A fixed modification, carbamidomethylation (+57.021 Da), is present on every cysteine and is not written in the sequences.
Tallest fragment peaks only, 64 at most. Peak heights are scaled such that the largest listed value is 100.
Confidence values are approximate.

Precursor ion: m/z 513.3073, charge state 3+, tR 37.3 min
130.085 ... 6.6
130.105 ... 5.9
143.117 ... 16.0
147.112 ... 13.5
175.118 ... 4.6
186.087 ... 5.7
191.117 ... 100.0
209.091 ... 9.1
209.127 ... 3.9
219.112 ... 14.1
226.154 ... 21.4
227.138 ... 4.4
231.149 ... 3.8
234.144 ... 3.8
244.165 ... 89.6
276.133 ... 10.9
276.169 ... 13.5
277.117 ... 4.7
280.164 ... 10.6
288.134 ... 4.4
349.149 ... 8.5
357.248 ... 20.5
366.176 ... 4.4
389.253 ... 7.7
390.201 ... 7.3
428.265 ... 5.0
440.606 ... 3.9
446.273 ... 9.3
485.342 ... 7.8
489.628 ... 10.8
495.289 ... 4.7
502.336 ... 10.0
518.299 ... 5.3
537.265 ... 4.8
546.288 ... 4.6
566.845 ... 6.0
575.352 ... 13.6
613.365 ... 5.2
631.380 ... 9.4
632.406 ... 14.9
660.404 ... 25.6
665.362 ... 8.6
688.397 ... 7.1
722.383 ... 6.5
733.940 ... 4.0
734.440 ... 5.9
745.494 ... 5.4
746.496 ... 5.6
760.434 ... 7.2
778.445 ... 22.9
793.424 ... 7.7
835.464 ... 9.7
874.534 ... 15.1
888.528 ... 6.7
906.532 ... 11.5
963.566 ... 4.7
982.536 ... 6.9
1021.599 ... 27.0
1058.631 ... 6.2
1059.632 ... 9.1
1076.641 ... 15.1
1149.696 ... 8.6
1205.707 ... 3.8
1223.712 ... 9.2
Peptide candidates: {"AFGIKFELFKLPK": "99%"}
Chemical formula: C78H120N16O16; Calculated mass: 1536.9068 Da; Precursor error: -4.4 ppm; Explained intensity: 65%; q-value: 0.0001; From protein: Saccharopine dehydrogenase [NAD(+), L-lysine-forming] (Fjoh_4787, A5FAH7); Protein positions: 144-156; Species: Flavobacterium johnsoniae; Neutral mass: 1536.900 Da
Assignments: 130.085 y1-NH3+, 147.112 y1+, 191.117 a2+, 219.112 b2+, 226.154 y2-H2O+, 227.138 y2-NH3+, 244.165 y2+, 276.133 b3+, 276.169 internal-KF, 277.117 internal-FE, 357.248 y3+, 389.253 internal-IKF, 390.201 internal-FEL, 440.606 y11+++, 446.273 internal-FGIK, 485.342 y4+, 489.628 y12+++, 502.336 internal-LFKL, 537.265 internal-FELF, 575.352 y9++, 632.406 y5+, 660.404 y11++, 733.940 y12++, 734.440 y12++ isotope, 745.494 y6+, 793.424 b7+, 874.534 y7+, 1021.599 y8+, 1149.696 y9+

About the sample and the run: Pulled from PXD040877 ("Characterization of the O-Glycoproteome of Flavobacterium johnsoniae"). Material from Flavobacterium johnsoniae UW101 was analysed. Experimental condition: strain: UW101; material: soluble fraction; extract: SDS-PAGE gel bands, trypsin digest. The digest was prepared with trypsin. Spectra were acquired on Orbitrap Fusion Lumos.